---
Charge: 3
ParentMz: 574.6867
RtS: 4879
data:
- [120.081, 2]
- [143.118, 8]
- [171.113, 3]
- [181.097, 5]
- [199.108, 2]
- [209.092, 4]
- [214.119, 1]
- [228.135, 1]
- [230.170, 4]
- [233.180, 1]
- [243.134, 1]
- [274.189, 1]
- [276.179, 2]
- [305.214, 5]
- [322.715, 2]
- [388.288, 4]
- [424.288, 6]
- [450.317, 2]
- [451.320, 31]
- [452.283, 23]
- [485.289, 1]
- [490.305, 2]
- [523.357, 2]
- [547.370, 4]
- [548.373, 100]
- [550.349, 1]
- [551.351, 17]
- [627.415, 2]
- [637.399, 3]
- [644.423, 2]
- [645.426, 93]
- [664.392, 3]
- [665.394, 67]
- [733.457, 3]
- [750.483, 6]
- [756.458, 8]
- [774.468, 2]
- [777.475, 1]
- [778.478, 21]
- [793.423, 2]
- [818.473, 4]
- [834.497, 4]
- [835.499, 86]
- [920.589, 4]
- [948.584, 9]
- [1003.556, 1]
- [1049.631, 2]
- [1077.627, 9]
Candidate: (+304.21)-FVNLGIEPPK(+304.21) - near certain
Molecular formula: C69[13C]14H134N14[15N]4O20 | Calculated mass: 1721.0373 Da | Mass error: +0.6 ppm | Explained intensity: 91% | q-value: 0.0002 | Source protein: 26S proteasome regulatory subunit 7 (Psmc2, Q63347) | Location: 201-210 | Protein's organism: Rattus norvegicus | Order taken from the database: none
Annotation: 120.08 = immonium F, 143.12 = internal-LG-CO, 171.11 = internal-LG, 214.12 = internal-VN, 228.14 = internal-NL, 243.13 = internal-IE, 305.21 = tag ion, 424.29 = a1, 451.32 = y1, 452.28 = b1, 523.36 = a2, 548.37 = y2, 551.35 = b2, 627.42 = y3-H2O, 637.40 = a3, 645.43 = y3, 665.39 = b3, 750.48 = a4, 756.46 = y4-H2O, 774.47 = y4, 778.48 = b4, 818.47 = b5-NH3, 835.50 = b5, 920.59 = a6, 948.58 = b6, 1049.63 = a7, 1077.63 = b7

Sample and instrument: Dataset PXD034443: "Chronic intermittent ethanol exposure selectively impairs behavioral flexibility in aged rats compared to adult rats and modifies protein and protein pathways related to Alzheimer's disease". The sample derives from Rattus norvegicus. Experimental condition: material: hippocampus; time: young adult (8 weeks old at start); tmt mix: ethanol gavage and water gavage rats; fraction: 16. Protease used: trypsin. MS/MS acquired on Q Exactive HF.